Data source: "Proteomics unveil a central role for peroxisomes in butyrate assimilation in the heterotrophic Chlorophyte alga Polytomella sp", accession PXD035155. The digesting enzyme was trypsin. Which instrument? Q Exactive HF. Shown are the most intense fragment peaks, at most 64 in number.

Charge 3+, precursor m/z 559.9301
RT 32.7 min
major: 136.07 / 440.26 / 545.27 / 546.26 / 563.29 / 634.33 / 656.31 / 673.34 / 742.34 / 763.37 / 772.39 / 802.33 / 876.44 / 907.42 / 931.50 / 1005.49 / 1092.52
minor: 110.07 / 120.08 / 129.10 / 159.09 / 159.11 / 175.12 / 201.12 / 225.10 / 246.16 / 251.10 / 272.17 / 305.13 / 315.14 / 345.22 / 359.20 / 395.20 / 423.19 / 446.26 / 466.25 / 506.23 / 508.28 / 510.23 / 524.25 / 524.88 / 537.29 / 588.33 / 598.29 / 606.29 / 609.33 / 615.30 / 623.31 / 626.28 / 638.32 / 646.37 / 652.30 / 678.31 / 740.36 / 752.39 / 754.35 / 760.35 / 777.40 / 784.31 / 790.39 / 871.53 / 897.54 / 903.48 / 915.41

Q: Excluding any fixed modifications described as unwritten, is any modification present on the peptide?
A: Yes, modified as follows: dioxidation on W11.

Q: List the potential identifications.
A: YDLGHSEIEAW[Dioxidation]VAR
Est. probability: 0.90

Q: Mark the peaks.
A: H immonium (110.07), Y immonium (136.07), W immonium (159.09), y1 (175.12), internal-HS (225.10), y2 (246.16), a2 (251.10), y3 (345.22), internal-LGHS (395.20), y4-H2O (545.27), y4-NH3 (546.26), y4 (563.29), y10-H2O^2 (606.29), y10^2 (615.30), y5 (634.33), y6 (763.37), b7-H2O (784.31), b7 (802.33), y7 (876.44), b8 (915.41), y8 (1005.49), y9 (1092.52)

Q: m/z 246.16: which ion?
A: m/z 246.16 is labelled y2, which refers to the last 2 residues (AR), charge 1+.

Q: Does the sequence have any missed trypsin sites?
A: It has none.